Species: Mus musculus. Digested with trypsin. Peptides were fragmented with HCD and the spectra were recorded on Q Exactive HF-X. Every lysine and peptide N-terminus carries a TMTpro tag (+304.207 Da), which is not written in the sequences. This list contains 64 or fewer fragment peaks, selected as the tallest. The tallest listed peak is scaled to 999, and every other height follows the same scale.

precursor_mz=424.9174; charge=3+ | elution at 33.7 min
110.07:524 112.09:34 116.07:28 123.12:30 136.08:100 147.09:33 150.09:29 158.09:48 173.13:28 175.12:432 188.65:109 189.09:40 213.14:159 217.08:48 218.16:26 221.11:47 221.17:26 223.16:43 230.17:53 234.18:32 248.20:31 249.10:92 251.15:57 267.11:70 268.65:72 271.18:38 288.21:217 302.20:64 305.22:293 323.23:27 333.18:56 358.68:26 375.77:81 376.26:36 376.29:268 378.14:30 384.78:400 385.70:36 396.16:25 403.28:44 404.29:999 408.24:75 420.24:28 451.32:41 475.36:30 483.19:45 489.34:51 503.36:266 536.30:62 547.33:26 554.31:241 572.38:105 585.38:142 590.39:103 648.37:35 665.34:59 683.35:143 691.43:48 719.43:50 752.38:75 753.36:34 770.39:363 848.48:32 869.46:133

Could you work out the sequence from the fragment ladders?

Taking the precursor at m/z 424.9174 with its charge of 3+, we get a neutral mass of 1271.730 Da.

For the y series, read from the C-terminus and start from water plus a proton (19.018):
y1 175.12: +156.10 = R
y2 288.21: +113.09 = L/I
y4 554.31: +266.10 = possibly E + H
y5 683.35: +129.04 = E
y6 770.39: +87.04 = S
y7 869.46: +99.07 = V
From the end of the y ladder to the whole peptide (MH+): 403.28 = V with the terminal +304.21

b ions: N-terminus first, starting mass one proton (1.007):
b1 404.29: +403.28 = V with the terminal +304.21
b2 503.36: +99.07 = V
b3 590.39: +87.03 = S
b4 719.43: +129.04 = E
b5 848.48: +129.05 = E
Taking water and the last b ion from MH+ leaves 406.25 = an unassigned stretch

Between the cleavages of b 848.48 and y 288.21, by the precursor mass: 137.05 = H

With a calculated mass of 1271.716 Da, VVSEEHLR is the matched peptide. The masses do not tell L from I, so that choice is not read from the ladders.

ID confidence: 99%
Assigned peaks:
imm(H) 110.07
imm(R-NH3) 112.09
y1-NH3+ 158.09
y1+ 175.12
internal-SE-CO 189.09
y3++ 213.14
internal-SE 217.08
internal-HL-CO 223.16
internal-EH-H2O 249.10
internal-HL 251.15
internal-EH 267.11
y4-H2O++ 268.65
y2-NH3+ 271.18
y2+ 288.21
whole tag 305.22
y5-H2O++ 333.18
a1+ 376.29
internal-EEH-H2O 378.14
y6++ 385.70
internal-EEH 396.16
b1+ 404.29
y3-NH3+ 408.24
a2+ 475.36
internal-SEEH 483.19
b2+ 503.36
y4-H2O+ 536.30
y4+ 554.31
b3-H2O+ 572.38
b3+ 590.39
y5-H2O+ 665.34
y5+ 683.35
a4+ 691.43
b4+ 719.43
y6-H2O+ 752.38
y6-NH3+ 753.36
y6+ 770.39
b5+ 848.48
y7+ 869.46